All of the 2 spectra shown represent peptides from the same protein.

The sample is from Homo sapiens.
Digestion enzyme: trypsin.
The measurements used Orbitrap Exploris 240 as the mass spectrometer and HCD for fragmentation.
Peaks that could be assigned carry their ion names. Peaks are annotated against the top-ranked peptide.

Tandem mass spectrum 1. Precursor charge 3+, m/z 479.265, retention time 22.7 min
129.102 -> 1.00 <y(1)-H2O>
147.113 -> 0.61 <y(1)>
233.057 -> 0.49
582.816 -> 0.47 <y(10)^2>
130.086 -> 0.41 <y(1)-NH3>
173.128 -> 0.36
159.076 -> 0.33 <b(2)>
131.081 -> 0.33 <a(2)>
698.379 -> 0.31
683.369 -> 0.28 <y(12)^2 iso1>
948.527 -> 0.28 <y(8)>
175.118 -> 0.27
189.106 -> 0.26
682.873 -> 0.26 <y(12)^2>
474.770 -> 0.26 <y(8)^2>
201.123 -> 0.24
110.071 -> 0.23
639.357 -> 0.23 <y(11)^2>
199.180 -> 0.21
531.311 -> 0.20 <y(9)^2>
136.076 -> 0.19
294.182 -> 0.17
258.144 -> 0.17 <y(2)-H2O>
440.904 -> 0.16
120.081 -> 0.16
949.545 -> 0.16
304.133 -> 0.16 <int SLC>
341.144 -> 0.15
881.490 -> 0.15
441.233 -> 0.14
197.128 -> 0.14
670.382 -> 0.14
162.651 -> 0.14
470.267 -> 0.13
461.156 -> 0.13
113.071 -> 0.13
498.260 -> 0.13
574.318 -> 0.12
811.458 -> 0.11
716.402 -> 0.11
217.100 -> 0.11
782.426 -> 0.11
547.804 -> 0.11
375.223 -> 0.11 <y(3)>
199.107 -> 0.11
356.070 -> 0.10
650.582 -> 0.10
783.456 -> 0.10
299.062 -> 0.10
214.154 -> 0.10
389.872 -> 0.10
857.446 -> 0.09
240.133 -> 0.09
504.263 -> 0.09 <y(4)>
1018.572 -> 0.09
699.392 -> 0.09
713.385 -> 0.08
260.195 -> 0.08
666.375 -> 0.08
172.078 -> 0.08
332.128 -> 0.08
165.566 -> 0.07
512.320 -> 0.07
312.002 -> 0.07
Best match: ASLCISTKKEVEK
ID confidence: 0.99
Other contenders: none found

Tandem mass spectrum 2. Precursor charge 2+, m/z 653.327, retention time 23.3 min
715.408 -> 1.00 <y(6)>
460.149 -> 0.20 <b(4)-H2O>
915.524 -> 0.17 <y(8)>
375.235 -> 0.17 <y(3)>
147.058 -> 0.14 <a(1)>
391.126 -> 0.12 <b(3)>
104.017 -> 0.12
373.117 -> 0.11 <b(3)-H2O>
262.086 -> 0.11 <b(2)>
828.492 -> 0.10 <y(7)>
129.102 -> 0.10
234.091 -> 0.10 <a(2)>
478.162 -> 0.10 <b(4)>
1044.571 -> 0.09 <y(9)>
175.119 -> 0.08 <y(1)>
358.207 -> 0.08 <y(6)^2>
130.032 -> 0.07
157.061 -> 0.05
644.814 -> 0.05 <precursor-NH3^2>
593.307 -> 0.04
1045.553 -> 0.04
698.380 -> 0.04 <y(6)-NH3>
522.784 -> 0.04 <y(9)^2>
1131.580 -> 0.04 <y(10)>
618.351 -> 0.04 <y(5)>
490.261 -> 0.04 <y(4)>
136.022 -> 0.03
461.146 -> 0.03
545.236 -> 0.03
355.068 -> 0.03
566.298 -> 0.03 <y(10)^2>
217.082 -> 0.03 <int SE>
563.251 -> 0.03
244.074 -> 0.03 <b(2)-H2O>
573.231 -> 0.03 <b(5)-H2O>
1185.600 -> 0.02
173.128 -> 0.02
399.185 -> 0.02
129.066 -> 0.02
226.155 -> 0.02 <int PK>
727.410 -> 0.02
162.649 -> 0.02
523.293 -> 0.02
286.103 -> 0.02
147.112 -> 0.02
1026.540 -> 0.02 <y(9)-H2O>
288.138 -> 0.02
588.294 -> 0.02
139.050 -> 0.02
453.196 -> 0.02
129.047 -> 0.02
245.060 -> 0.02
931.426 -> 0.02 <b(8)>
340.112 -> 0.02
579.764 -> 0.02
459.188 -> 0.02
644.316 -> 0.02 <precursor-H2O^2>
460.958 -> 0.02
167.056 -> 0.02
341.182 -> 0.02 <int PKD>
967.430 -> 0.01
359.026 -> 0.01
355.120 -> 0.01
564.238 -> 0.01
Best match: C(+71.04)SESIPKDSLR
ID confidence: 0.90
Other contenders: none found

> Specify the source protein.
Poly [ADP-ribose] polymerase 1 (PARP1, P09874).

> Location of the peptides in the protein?
CSESIPKDSLR (24-34), ASLCISTKKEVEK (426-438).

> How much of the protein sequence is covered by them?
24/1014 residues (2%).